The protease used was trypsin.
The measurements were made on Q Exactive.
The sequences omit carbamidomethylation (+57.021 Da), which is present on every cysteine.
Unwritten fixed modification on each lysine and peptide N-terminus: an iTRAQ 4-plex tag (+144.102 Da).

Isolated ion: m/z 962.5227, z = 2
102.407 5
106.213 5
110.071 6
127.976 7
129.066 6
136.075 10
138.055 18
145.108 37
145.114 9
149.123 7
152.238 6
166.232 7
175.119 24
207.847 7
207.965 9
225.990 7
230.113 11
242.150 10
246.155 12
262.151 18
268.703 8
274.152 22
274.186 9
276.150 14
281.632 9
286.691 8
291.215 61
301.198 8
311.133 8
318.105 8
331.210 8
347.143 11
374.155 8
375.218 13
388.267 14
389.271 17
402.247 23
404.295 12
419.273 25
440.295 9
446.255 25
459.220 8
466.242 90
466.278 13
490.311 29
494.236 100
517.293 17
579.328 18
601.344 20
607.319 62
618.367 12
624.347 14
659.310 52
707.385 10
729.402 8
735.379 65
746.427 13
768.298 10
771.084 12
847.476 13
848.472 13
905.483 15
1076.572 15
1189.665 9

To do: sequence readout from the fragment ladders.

A precursor at m/z 962.5227 with charge 2+ means a neutral mass of 1923.031 Da.

For the y series, read from the C-terminus and start from water plus a proton (19.018):
y1 291.215: +272.197 = K(+144.10)
y2 419.273: +128.058 = Q
y3 490.311: +71.038 = A
y4 618.367: +128.056 = Q
y5 746.427: +128.060 = Q
y6 847.476: +101.049 = T
y ion 1076.572: +229.096 = possibly Q + T (order not shown)
y ion 1189.665: +113.093 = L/I
Interval from the last y ion to the full peptide (MH+): 734.37 = residues not identified by this step

For the b series, read from the N-terminus and start from a proton (1.007):
b1 274.152: +273.145 = E with the terminal +144.10
b3 494.236: +220.084 = possibly G + Y (order not shown)
b4 607.319: +113.083 = L/I
b5 735.379: +128.060 = Q
b7 905.483: +170.104 = possibly A + V, or G + L/I (order not shown)

From b 905.483, y 1076.572 and the neutral mass: 57.01 = G
From b 905.483, y 847.476 and the neutral mass: 172.09 = possibly A + T (order not shown)

The steps fix E[gap 220.084]LQLG[gap 172.09]TQQAQK, where a mass stands for residues that they leave open. L stands for leucine or isoleucine, which have the same mass.

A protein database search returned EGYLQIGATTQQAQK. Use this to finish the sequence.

Gap 220.084 -> GY (220.085)
Gap 172.09 -> AT (172.085)
Its calculated mass is 1923.031 Da, and the precursor gives 1923.031.

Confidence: high
Assignments:
129.066 int(GA)
136.075 Imm-Y
145.108 whole tag
230.113 int(TQ)
242.150 int(LQ)
246.155 a_1+
274.152 b_1+
274.186 y_1-NH3+
291.215 y_1+
402.247 y_2-NH3+
419.273 y_2+
459.220 int(TTQQ)
466.242 a_3+
490.311 y_3+
494.236 b_3+
579.328 a_4+
601.344 y_4-NH3+
607.319 b_4+
618.367 y_4+
707.385 a_5+
729.402 y_5-NH3+
735.379 b_5+
746.427 y_5+
847.476 y_6+
848.472 y_6+ M+1
905.483 b_7+
1076.572 y_9+
1189.665 y_10+